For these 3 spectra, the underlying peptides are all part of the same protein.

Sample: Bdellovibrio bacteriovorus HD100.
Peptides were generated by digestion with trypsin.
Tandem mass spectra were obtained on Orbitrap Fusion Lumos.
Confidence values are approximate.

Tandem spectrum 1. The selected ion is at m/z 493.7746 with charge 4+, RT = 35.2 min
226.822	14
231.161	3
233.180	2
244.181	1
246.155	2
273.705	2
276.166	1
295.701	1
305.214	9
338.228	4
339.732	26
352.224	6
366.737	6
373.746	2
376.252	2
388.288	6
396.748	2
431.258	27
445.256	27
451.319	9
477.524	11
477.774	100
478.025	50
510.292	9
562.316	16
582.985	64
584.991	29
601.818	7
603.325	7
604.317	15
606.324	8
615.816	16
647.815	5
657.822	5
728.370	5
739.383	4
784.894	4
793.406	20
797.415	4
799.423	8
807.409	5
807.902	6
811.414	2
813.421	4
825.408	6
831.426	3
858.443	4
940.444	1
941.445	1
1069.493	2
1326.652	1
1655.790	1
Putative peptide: (+304.21)-RIEADM(+15.99)EEARK(+304.21)
ID confidence: highly likely
Marked peaks:
226.822	y3(3+)
231.161	b1(2+)
295.701	y2-NH3(2+)
305.214	cleaved tag
339.732	y3(2+)
352.224	b3(2+)
445.256	b5(2+)
451.319	y1
477.774	prec-CH4SO(4+)
478.025	prec-CH4SO(4+) M+1
647.815	b8(2+)

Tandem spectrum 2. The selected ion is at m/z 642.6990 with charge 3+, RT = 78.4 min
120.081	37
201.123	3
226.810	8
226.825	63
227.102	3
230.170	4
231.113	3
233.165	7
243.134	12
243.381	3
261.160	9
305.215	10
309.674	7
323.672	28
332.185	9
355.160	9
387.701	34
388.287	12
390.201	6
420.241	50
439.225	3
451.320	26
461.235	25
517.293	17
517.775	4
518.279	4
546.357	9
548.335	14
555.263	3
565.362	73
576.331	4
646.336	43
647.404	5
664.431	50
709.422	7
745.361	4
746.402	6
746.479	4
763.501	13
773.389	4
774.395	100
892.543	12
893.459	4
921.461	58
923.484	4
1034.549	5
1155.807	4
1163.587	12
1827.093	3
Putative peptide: (+304.21)-DPEQFIEVVNK(+304.21)
ID confidence: almost certain
Marked peaks:
120.081	imm. F
227.102	internal PE
233.165	internal FI-CO
243.134	internal IE
261.160	internal FI
305.215	cleaved tag
355.160	internal PEQ
390.201	internal FIE
420.241	b1
451.320	y1
517.293	b2
548.335	y2-NH3
565.362	y2
646.336	b3
647.404	y3-NH3
664.431	y3
746.402	a4
746.479	y4-NH3
763.501	y4
774.395	b4
892.543	y5
921.461	b5
1034.549	b6
1163.587	b7

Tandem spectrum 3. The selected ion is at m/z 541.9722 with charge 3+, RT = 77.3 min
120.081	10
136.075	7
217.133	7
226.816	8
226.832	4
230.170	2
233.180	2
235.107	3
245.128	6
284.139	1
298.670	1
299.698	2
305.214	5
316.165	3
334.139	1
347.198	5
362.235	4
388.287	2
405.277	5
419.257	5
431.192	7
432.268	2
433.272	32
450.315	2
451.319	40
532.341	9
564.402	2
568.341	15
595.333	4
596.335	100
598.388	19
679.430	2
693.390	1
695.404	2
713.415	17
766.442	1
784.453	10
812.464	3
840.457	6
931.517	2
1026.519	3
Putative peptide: (+304.21)-GAYPFADFK(+304.21)
ID confidence: almost certain
Marked peaks:
120.081	imm. F
136.075	imm. Y
217.133	internal PF-CO
235.107	internal AY
245.128	internal PF
299.698	y2(2+)
305.214	cleaved tag
316.165	internal PFA
334.139	internal FAD
362.235	b1
405.277	a2
431.192	internal PFAD
433.272	b2
451.319	y1
568.341	a3
596.335	b3
598.388	y2
693.390	b4
695.404	y3-H2O
713.415	y3
766.442	y4-H2O
784.453	y4
812.464	a5
840.457	b5
931.517	y5
1026.519	b7

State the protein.
Disulfide interchange protein (Bd0789, Q6MPQ8).

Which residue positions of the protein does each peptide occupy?
DPEQFIEVVNK (44-54), RIEADMEEARK (213-223), GAYPFADFK (241-249).

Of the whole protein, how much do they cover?
Of 260 residues, they cover 31 (12%).